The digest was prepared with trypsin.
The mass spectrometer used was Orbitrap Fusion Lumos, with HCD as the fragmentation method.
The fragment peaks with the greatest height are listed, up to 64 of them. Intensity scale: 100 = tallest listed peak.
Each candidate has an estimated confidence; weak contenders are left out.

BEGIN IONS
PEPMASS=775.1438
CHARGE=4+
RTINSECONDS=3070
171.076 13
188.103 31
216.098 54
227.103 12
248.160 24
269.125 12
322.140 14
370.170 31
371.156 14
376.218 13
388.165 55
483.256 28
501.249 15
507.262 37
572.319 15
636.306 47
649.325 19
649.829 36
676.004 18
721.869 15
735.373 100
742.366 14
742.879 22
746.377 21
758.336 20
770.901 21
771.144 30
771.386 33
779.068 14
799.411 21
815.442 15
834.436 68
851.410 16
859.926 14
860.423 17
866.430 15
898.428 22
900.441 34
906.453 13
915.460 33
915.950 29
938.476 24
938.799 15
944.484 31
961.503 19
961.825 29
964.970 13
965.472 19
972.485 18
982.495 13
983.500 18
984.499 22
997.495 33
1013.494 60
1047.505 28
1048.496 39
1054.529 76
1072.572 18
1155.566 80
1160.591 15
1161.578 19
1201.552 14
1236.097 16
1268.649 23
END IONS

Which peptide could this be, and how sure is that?
1. NTATIKWEKPESDGGSKITGYVVEMQTK, probability 0.99

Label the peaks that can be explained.
248.16 y2 | 376.22 y3 | 507.26 y4 | 636.31 y5 | 735.37 y6 | 834.44 y7 | 997.50 y8 | 1054.53 y9 | 1155.57 y10 | 1268.65 y11 | 770.90 y14^2 | 799.41 y15^2 | 900.44 y17^2 | 964.97 y18^2 | 1013.49 y19^2 | 676.00 y19^3 | 866.43 y23^3 | 961.50 y26^3 | 216.10 b2 | 815.44 b7 | 944.48 b8 | 1072.57 b9 | 649.83 b11^2 | 851.41 b16^2 | 915.46 b17^2 | 984.50 b27^3 | 269.13 b3-18 | 370.17 b4-18 | 371.16 b4-17 | 483.26 b5-18 | 742.37 b13-17^2 | 906.45 b17-18^2 | 188.10 a2 | 227.10 internal-PE | 322.14 internal-TGY | 572.32 internal-KWEK | 965.47 y18^2 M+1

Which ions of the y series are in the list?
y2, y3, y4, y5, y6, y7, y8, y9, y10, y11, y14, y15, y17, y18, y19, y23 and y26.

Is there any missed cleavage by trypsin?
2 left uncut: after K6 and K17.